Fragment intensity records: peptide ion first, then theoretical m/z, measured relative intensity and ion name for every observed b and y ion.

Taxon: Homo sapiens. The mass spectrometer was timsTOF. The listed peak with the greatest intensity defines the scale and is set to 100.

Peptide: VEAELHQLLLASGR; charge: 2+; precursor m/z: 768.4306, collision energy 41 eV
300.155 45 b3
319.172 31 y3
390.210 16 y4
429.198 100 b4
503.294 40 y5
542.282 10 b5
616.378 34 y6
679.341 19 b6
729.462 27 y7
807.400 10 b7
857.520 51 y8
920.484 22 b8
994.579 45 y9
1033.568 25 b9
1107.663 13 y10

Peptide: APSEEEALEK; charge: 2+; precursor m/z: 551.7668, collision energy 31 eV
460.277 84 y4
643.257 63 b6
714.294 68 b7
718.362 31 y6
827.378 96 b8
847.404 100 y7
934.436 59 y8

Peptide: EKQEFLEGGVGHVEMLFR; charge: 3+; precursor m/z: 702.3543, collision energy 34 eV
386.203 34 b3
466.245 44 y7(2+)
494.755 58 y8(2+)
515.246 49 b4
544.289 100 y9(2+)
566.312 16 y4
572.800 58 y10(2+)
601.311 62 y11(2+)
656.320 34 b12(2+)
662.314 57 b5
665.832 38 y12(2+)
695.354 41 y5
705.854 49 b13(2+)
722.374 52 y13(2+)
775.398 84 b6
794.423 70 y6
795.909 62 y14(2+)
835.896 67 b15(2+)
860.430 26 y15(2+)
924.459 60 y16(2+)
931.482 6 y7
961.463 44 b8
988.503 26 y8
988.507 34 y17(2+)
1144.593 29 y10

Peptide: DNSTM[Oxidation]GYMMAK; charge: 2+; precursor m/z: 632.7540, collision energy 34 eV
230.077 23 b2
317.109 58 b3
349.190 31 y3
480.231 43 y4
565.192 29 b5
643.294 24 y5
700.316 100 y6
847.351 34 y7
916.318 18 b8
948.399 18 y8
1035.431 37 y9